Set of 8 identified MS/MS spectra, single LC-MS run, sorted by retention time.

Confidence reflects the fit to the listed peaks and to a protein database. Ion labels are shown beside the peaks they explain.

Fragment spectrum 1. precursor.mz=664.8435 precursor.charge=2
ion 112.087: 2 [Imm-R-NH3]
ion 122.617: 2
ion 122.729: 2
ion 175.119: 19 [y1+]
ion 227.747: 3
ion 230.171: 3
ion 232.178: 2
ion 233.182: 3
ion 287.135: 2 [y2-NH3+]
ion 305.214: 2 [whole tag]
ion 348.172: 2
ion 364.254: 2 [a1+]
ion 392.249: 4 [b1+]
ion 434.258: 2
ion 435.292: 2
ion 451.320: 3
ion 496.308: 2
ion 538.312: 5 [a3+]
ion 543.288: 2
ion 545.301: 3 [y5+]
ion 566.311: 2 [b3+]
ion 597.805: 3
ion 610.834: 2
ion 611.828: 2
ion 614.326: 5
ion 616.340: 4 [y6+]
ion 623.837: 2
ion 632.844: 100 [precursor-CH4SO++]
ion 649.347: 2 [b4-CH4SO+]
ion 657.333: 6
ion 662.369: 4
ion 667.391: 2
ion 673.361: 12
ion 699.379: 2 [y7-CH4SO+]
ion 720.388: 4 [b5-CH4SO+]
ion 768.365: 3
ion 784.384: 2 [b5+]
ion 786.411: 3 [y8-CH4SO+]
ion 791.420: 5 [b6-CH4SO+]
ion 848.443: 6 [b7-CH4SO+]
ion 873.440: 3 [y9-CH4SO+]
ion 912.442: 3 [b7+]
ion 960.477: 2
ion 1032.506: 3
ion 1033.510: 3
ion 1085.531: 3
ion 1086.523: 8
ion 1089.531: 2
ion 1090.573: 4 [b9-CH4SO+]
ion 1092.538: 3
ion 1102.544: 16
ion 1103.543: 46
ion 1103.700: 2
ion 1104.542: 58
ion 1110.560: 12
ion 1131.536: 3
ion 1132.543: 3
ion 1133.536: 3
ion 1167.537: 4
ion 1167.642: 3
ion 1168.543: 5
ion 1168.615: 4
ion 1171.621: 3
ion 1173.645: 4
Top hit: [TMTpro]-SSSM[Oxidation]AAGLER
Certainty: very likely
Bond coverage: 6 of 9; From protein: BAR/IMD domain-containing adapter protein 2 (BAIAP2, Q9UQB8); Residues: 364-373; Measured neutral mass: 1327.672 Da

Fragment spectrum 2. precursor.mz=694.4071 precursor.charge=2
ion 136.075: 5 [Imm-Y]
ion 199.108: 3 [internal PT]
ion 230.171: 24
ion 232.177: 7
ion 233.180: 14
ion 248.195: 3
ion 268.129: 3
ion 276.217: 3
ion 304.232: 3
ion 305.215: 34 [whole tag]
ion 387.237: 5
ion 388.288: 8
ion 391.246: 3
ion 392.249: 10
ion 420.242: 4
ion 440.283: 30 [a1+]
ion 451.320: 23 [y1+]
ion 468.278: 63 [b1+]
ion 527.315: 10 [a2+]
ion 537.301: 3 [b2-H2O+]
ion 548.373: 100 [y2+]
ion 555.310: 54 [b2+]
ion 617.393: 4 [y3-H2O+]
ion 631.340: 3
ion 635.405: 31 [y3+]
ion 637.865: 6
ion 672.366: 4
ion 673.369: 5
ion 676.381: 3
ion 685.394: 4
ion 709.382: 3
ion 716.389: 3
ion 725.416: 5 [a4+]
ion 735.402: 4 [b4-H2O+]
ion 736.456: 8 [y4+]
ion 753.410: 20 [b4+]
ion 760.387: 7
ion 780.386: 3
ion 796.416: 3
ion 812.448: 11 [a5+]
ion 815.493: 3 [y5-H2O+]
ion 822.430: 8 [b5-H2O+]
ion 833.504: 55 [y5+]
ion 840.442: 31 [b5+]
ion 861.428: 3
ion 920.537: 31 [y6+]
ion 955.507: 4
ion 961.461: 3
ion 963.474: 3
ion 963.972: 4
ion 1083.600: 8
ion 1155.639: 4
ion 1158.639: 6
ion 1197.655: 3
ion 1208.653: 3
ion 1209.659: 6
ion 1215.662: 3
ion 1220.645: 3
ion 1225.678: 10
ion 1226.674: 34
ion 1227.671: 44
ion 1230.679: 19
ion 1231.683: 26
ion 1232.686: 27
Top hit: [TMTpro]-YSPTSPK[TMTpro]
Certainty: near certain
Bond coverage: 6 of 6; From protein: DNA-directed RNA polymerase II subunit RPB1 (POLR2A, P24928); Measured neutral mass: 1386.800 Da

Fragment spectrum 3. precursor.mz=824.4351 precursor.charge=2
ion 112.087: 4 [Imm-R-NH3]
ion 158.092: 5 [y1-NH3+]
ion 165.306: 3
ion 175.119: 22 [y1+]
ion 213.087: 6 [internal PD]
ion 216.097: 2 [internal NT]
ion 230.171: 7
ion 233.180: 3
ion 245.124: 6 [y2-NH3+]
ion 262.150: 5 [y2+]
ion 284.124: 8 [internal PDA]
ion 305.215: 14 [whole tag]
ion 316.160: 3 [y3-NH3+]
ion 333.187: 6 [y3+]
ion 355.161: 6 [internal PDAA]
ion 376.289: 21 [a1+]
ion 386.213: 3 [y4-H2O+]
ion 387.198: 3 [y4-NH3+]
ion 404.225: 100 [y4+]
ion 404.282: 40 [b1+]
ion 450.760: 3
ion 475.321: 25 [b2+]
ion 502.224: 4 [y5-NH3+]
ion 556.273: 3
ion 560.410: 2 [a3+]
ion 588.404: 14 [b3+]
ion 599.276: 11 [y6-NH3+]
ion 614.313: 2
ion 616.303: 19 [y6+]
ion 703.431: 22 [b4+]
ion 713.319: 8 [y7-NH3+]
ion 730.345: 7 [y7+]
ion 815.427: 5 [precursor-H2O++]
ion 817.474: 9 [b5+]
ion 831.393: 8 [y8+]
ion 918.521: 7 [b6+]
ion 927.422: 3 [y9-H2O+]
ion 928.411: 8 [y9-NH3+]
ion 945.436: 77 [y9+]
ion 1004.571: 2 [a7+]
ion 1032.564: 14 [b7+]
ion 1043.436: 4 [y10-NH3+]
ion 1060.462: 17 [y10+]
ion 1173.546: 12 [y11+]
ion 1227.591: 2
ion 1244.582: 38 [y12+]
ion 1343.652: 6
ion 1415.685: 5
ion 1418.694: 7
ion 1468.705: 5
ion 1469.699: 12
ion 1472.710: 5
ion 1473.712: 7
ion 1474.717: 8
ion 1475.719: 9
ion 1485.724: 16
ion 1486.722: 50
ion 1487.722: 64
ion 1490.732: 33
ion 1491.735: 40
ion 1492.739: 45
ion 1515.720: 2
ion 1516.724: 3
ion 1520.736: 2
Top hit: [TMTpro]-VAIDNTNPDAASR
Certainty: near certain
Bond coverage: 11 of 12; From protein: Bifunctional polynucleotide phosphatase/kinase (PNKP, Q96T60); Residues: 419-431; Measured neutral mass: 1646.856 Da

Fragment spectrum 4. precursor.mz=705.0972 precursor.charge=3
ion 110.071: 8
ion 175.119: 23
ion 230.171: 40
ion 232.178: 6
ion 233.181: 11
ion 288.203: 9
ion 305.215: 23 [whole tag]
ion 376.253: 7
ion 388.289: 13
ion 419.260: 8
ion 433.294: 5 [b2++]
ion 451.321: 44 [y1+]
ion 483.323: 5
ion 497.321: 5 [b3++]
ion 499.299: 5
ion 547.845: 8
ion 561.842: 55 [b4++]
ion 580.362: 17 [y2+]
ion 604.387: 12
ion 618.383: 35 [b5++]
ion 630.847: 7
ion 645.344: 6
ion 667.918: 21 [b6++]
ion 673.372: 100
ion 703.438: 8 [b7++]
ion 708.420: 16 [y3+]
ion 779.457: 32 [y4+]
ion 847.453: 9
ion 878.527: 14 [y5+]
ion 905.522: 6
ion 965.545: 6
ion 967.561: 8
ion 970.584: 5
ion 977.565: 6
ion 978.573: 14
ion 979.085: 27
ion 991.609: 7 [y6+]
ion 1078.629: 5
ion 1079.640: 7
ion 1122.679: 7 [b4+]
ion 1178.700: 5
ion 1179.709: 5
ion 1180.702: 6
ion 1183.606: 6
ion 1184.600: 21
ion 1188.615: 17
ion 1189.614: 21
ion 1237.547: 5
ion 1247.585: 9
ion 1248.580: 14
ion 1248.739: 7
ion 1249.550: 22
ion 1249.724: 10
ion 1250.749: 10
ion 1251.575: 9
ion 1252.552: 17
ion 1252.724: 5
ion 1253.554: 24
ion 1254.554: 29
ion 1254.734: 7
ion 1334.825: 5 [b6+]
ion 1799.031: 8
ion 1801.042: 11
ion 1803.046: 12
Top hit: [TMTpro]-K[TMTpro]QQEIVAQEK[TMTpro]
Certainty: near certain
Bond coverage: 8 of 9; From protein: Centromere-associated protein E (CENPE, Q02224); Residues: 1096-1105; Measured neutral mass: 2112.270 Da

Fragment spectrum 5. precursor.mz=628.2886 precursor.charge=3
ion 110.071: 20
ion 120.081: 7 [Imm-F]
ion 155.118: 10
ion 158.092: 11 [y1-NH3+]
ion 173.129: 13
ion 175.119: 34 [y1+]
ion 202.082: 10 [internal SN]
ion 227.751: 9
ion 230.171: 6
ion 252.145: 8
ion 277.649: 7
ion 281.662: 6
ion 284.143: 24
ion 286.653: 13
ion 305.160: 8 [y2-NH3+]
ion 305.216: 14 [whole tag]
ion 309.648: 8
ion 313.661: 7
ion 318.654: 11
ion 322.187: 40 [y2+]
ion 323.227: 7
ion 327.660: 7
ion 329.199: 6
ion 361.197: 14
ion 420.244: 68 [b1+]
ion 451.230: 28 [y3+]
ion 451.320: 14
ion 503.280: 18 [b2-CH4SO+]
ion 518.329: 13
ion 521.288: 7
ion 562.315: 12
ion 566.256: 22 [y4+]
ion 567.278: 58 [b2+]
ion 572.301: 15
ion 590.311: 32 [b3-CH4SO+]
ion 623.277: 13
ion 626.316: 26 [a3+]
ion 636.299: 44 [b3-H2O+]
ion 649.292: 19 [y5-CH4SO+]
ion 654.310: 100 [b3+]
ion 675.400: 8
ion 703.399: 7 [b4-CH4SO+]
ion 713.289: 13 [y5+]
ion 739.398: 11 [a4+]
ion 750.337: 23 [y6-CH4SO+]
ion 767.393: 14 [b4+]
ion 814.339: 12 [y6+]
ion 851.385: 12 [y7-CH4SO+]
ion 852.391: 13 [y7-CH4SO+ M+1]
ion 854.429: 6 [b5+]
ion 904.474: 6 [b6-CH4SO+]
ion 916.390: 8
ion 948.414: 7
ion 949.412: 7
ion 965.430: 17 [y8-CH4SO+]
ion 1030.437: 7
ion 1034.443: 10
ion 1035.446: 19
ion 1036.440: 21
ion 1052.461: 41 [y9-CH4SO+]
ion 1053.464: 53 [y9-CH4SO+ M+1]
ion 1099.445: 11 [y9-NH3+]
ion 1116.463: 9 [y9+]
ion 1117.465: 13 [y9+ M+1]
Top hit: [TMTpro]-DM[Oxidation]SISNTTM[Oxidation]DEFR
Certainty: near certain
Bond coverage: 11 of 12; From protein: Cullin-3 (CUL3, Q13618); Residues: 476-488; Measured neutral mass: 1881.844 Da

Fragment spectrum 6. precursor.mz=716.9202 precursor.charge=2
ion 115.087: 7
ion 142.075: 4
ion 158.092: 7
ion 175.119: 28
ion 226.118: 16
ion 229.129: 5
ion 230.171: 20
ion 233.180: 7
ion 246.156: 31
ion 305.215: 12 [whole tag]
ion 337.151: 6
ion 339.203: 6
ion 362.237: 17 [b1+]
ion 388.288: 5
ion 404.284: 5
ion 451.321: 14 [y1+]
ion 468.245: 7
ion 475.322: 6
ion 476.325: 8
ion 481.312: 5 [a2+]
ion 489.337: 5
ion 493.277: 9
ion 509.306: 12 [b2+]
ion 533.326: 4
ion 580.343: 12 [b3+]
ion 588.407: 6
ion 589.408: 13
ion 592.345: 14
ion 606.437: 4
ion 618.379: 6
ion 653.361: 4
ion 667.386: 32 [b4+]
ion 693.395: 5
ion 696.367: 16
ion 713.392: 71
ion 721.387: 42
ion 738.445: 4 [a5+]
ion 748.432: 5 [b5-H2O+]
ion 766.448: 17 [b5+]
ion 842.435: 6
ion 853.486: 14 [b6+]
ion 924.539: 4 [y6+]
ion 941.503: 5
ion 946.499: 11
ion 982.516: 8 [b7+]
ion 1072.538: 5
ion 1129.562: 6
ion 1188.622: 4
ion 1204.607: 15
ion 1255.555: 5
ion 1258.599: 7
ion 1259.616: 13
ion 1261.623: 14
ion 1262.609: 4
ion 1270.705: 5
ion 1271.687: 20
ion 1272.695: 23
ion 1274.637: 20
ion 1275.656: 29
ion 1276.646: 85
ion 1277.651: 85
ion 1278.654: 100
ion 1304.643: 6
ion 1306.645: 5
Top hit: [TMTpro]-GFASVSEK[TMTpro]
Certainty: very likely
Bond coverage: 7 of 7; From protein: Dynein axonemal assembly factor 10 (DNAAF10, Q96MX6); Residues: 249-256; Measured neutral mass: 1431.826 Da

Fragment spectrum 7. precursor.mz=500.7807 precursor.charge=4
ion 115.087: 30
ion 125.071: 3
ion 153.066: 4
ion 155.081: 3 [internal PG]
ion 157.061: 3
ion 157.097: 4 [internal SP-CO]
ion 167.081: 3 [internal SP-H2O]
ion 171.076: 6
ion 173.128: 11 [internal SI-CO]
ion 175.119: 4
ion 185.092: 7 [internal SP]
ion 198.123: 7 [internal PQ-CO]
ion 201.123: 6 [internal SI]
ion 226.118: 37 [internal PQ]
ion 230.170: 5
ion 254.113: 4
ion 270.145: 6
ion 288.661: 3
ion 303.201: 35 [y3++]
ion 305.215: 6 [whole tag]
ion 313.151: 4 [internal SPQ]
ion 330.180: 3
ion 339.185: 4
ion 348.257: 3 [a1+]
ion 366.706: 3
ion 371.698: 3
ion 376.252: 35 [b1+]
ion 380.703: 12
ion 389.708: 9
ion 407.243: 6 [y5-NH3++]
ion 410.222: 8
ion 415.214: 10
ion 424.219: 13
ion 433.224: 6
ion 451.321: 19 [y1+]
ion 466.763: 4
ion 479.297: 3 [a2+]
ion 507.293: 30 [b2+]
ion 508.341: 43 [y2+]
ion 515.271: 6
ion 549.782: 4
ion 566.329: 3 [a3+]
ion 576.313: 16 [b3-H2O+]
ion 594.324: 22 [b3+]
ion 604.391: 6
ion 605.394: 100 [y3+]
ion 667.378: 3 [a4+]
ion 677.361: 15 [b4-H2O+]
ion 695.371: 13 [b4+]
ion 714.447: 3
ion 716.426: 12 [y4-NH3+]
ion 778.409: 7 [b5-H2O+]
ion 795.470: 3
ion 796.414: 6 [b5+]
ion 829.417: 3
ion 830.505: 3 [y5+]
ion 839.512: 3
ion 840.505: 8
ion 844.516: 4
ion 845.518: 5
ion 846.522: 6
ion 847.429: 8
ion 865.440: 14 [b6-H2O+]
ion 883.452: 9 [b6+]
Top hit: [TMTpro]-AMSTTSISSPQPGK[TMTpro]
Certainty: near certain
Bond coverage: 10 of 13; From protein: Drebrin-like protein (DBNL, Q9UJU6); Residues: 267-280; Measured neutral mass: 1999.094 Da

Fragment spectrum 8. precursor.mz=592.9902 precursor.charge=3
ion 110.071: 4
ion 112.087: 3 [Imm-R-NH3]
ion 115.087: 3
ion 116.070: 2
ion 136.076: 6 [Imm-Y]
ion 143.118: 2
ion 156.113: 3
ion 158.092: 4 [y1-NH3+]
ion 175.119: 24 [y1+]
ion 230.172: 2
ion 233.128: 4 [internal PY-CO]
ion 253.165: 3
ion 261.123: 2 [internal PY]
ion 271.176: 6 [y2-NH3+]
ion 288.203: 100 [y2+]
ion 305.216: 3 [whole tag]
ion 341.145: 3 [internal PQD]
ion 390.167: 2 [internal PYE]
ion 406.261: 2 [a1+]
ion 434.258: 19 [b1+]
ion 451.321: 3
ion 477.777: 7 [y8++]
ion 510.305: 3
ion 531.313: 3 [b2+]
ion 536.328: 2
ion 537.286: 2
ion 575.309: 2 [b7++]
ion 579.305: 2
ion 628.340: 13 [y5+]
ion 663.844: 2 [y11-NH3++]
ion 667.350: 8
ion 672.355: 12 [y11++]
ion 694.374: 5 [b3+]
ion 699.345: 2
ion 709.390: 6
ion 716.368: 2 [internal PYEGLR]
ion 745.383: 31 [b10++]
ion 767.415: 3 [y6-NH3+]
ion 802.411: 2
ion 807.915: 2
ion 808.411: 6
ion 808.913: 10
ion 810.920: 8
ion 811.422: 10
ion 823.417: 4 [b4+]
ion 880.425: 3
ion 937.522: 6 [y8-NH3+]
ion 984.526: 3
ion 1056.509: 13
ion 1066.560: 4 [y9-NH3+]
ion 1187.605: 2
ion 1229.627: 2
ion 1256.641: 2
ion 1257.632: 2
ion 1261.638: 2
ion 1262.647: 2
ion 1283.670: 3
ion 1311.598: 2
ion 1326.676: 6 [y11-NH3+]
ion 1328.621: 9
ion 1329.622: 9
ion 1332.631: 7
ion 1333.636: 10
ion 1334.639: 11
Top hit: [TMTpro]-EPYEGLRPQDLR
Certainty: near certain
Bond coverage: 7 of 11; From protein: Ankyrin repeat and IBR domain-containing protein 1 (ANKIB1, Q9P2G1); Residues: 223-234; Measured neutral mass: 1775.949 Da

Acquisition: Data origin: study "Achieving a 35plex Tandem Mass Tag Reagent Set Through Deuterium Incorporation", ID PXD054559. Source species: Homo sapiens. The sample: material: cells. The digesting enzyme was trypsin. The experiment used HCD for fragmentation.